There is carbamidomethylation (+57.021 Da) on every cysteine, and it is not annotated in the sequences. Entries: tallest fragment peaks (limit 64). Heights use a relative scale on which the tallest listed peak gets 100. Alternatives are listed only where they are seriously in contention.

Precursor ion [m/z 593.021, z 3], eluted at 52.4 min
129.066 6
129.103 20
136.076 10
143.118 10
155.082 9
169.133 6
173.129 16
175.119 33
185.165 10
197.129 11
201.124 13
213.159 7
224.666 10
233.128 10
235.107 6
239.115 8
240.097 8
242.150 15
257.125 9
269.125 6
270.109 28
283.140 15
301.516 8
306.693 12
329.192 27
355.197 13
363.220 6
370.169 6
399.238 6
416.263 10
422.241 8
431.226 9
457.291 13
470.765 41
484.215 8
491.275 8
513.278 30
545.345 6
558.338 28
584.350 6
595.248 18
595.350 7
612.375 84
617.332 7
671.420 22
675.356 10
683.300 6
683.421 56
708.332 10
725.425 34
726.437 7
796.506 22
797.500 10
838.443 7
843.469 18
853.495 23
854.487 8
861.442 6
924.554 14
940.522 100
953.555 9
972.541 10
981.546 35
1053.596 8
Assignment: RLNEVIQQIAPVLQR (confidence 0.99)
Theoretical neutral mass: 1776.0370 Da
Cleavages seen: 8 of 14
Precursor neutral mass: 1776.041 Da
Order not shown by the fragments: R1-E4, V5-I6, P11-V12, L13-Q14
Annotated peaks:
y1	175.12
y5(2+)	306.69
b6(2+)	363.22
y3-NH3	399.24
y3	416.26
b8(2+)	491.28
b4	513.28
y5-NH3	595.35
y5	612.38
y6	683.42
b6	725.43
y7	796.51
b7	853.50
y8	924.55
a8	953.56
b8	981.55

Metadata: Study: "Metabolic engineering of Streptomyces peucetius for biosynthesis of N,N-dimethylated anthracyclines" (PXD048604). Biological source: Streptomyces peucetius subsp. caesius. Digest: trypsin. Mass spectrometer Q Exactive HF, fragmentation HCD.